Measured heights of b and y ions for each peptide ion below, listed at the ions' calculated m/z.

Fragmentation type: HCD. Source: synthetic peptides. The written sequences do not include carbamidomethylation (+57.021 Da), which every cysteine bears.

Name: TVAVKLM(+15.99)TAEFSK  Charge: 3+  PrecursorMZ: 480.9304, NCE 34
```text
147.113   37% "y1",
201.123   79% "b2",
234.145   45% "y2",
272.160   5% "b3",
371.229   2% "b4",
381.213   36% "y3",
471.734   1% "y8(2+)",
510.256   12% "y4",
535.781   100% "y9(2+)",
581.293   12% "y5",
585.315   25% "y10(2+)",
620.834   77% "y11(2+)",
670.368   7% "y12(2+)",
682.341   22% "y6",
829.376   26% "y7",
942.460   37% "y8",
1070.555   14% "y9"
```

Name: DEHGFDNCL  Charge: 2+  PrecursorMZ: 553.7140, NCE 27
```text
132.102   34% "y1",
245.077   2% "b2",
292.133   41% "y2",
351.130   7% "b6(2+)",
382.136   13% "b3",
406.175   2% "y3",
408.151   64% "b7(2+)",
439.157   11% "b4",
488.167   32% "b8(2+)",
586.226   27% "b5",
701.253   48% "b6",
815.295   100% "b7",
975.326   49% "b8"
```

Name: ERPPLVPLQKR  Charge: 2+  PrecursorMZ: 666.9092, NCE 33
```text
175.119   44% "y1",
286.151   70% "b2",
303.214   3% "y2",
475.811   6% "y8(2+)",
524.337   30% "y9(2+)",
602.388   51% "y10(2+)",
641.409   13% "y5",
692.409   10% "b6",
740.478   4% "y6",
902.546   4% "b8",
950.615   7% "y8",
1047.667   100% "y9",
1158.699   20% "b10"
```

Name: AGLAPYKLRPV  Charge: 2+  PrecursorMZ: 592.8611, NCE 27
```text
215.139   5% "y2",
242.150   49% "b3",
313.187   16% "b4",
371.240   3% "y3",
388.245   2% "y6(2+)",
410.240   1% "b5",
436.771   69% "y7(2+)",
472.290   33% "y8(2+)",
484.324   9% "y4",
485.795   7% "b9(2+)",
528.832   6% "y9(2+)",
557.343   8% "y10(2+)",
612.419   11% "y5",
775.482   9% "y6",
814.482   2% "b8",
872.535   100% "y7",
943.572   11% "y8",
970.583   4% "b9"
```

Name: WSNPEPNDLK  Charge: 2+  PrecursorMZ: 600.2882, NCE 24
```text
147.113   4% "y1",
260.197   13% "y2",
274.119   24% "b2",
375.224   1% "y3",
388.162   18% "b3",
406.711   15% "y7(2+)",
463.733   27% "y8(2+)",
586.320   31% "y5",
614.257   4% "b5",
715.362   5% "y6",
812.415   100% "y7",
926.458   39% "y8",
940.380   5% "b8",
1013.490   23% "y9",
1053.464   1% "b9"
```

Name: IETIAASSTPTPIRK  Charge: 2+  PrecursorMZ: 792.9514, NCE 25
```text
147.113   14% "y1",
243.134   33% "b2",
303.214   15% "y2",
344.182   53% "b3",
457.266   12% "b4",
513.351   25% "y4",
528.303   25% "b5",
529.304   9% "y10(2+)",
564.822   18% "y11(2+)",
599.340   16% "b6",
621.364   17% "y12(2+)",
671.888   100% "y13(2+)",
686.372   10% "b7",
711.451   89% "y6",
719.899   7% "b14(2+)",
736.409   15% "y14(2+)",
812.499   39% "y7",
899.531   49% "y8",
986.563   91% "y9",
1057.600   99% "y10",
1072.552   5% "b11",
1128.637   93% "y11",
1241.721   15% "y12",
1342.769   15% "y13",
1438.790   7% "b14"
```

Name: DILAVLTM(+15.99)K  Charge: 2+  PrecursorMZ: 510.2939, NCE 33
```text
147.113   5% "y1",
229.118   100% "b2",
294.148   20% "y2",
304.178   2% "y5(2+)",
342.202   39% "b3",
395.196   39% "y3",
413.239   20% "b4",
508.280   41% "y4",
512.308   5% "b5",
607.348   61% "y5",
678.385   82% "y6",
791.470   68% "y7"
```

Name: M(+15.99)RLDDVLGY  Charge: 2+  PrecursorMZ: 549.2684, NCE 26
```text
182.081   45% "y1",
239.103   85% "y2",
324.145   1% "b5(2+)",
352.187   12% "y3",
373.679   3% "b6(2+)",
430.221   4% "b7(2+)",
458.731   5% "b8(2+)",
532.255   2% "b4",
647.282   19% "b5",
746.350   79% "b6",
859.434   100% "b7",
916.456   43% "b8"
```